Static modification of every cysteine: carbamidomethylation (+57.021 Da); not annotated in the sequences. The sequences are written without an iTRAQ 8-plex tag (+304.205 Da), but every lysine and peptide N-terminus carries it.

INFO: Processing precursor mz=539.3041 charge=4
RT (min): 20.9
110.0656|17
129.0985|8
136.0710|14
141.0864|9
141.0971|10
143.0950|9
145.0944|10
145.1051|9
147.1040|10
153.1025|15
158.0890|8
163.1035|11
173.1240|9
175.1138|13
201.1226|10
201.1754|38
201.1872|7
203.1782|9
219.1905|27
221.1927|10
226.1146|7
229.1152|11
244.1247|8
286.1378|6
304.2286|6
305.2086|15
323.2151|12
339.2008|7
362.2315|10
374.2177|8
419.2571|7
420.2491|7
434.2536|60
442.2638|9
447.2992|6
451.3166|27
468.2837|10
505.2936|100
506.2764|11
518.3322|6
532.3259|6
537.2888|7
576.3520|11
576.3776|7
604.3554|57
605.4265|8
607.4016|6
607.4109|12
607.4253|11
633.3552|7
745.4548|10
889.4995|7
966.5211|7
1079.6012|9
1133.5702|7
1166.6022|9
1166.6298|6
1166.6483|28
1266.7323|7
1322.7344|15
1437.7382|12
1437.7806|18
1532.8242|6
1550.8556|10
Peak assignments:
607.4253 y2 +KR
966.5211 y5 +EDD
1079.6012 y6 +L
1166.6298 y7 +S
633.3552 y8 2+ +V
1322.7344 y9 +G
1437.7382 y10 +N(deam)
1550.8556 y11 +L
434.2536 b1 +E
505.2936 b2 +A
604.3554 b3 +V
889.4995 b6 +LN(deam)G
1532.8242 y11-H2O
286.1378 internal LN(deam)G
Matches:
1. EAVLN(deam)GVSLEDDKR | probable, 95%
Molecular formula: C78[13C]14H156N24[15N]2O32
Precursor mass error: +3.9 ppm
Share of listed intensity explained: 36%
Measured neutral mass: 2153.187 Da

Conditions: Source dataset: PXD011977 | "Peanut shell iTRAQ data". The sample was sourced from Arachis hypogaea. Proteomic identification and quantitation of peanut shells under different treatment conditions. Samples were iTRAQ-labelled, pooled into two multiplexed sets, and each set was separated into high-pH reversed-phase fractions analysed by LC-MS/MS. Recorded for this sample: run type: fraction series; material: shell; extract: high-pH reversed-phase peptide fraction; itraq channels: mixed treatment conditions. Proteolysis: trypsin. Recorded on TripleTOF 5600.